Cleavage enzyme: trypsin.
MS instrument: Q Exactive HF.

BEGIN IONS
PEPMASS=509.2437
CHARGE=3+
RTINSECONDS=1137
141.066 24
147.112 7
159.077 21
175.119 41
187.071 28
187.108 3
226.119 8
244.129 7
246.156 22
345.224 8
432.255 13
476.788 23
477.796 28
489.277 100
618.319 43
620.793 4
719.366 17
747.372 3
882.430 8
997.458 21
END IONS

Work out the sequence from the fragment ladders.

Since the precursor at m/z 509.2437 has charge 3+, its neutral mass is 1524.709 Da.

y ladder as read from the C-terminus, with water plus a proton (19.018) as the base:
y1 175.119: +156.101 = R
y2 246.156: +71.037 = A
y3 345.224: +99.068 = V
y4 432.255: +87.031 = S
y5 489.277: +57.022 = G
y6 618.319: +129.042 = E
y7 719.366: +101.047 = T
y8 882.430: +163.064 = Y
y9 997.458: +115.028 = D
End of the y ladder to MH+: 528.26 = unidentified residues

What the steps support is [528.26]DYTEGSVAR; they leave the rest open.

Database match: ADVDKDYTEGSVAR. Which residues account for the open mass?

The gap of 528.26 is ADVDK, calculated 528.254.
The peptide's calculated mass is 1524.706 Da.

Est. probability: 99%
Assigned peaks: {"159.077": "a2", "175.119": "y1", "187.071": "b2", "187.108": "internal SV", "244.129": "internal DK", "246.156": "y2", "345.224": "y3", "432.255": "y4", "489.277": "y5", "618.319": "y6", "620.793": "y11^2+", "719.366": "y7", "882.430": "y8", "997.458": "y9"}